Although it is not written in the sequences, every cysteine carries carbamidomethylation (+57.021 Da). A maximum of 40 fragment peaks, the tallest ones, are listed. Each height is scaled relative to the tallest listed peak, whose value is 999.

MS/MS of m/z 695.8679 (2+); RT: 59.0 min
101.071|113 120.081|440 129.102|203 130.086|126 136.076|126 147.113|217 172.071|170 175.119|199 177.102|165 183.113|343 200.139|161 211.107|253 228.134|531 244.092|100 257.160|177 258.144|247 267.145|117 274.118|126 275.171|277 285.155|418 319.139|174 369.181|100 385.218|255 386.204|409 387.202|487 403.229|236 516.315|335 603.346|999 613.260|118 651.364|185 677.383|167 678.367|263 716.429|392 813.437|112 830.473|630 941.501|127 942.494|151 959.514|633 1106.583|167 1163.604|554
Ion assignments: 147.11 -> y1; 275.17 -> y2; 403.23 -> y3; 516.32 -> y4; 603.35 -> y5; 716.43 -> y6; 830.47 -> y7; 959.51 -> y8; 1106.58 -> y9; 1163.60 -> y10; 228.13 -> b2; 285.16 -> b3; 129.10 -> y1-H2O; 130.09 -> y1-NH3; 258.14 -> y2-NH3; 385.22 -> y3-H2O; 386.20 -> y3-NH3; 941.50 -> y8-H2O; 942.49 -> y8-NH3; 211.11 -> b2-NH3; 267.15 -> b3-H2O; 200.14 -> a2; 257.16 -> a3; 172.07 -> internal-NG; 244.09 -> internal-EN; 319.14 -> internal-NGF; 101.07 -> Imm-Q; 120.08 -> Imm-F
Candidates, best first:
1. LNGFENLSLQQK (0.99)
PTMs: none
Molecular formula: C61H99N17O20
Intensity explained: 78%
Protein match: Peptidase family M49 (PBR_0117, D8DXT4)
Protein's organism: Segatella baroniae
Measured neutral mass: 1389.721 Da
Order not shown by the fragments: L1-N2

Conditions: The specimen is from Segatella baroniae B14. The sample: strain: B14; material: cells; medium: M2-B. Digested with trypsin. Instrument: Q Exactive HF (fragmentation by HCD).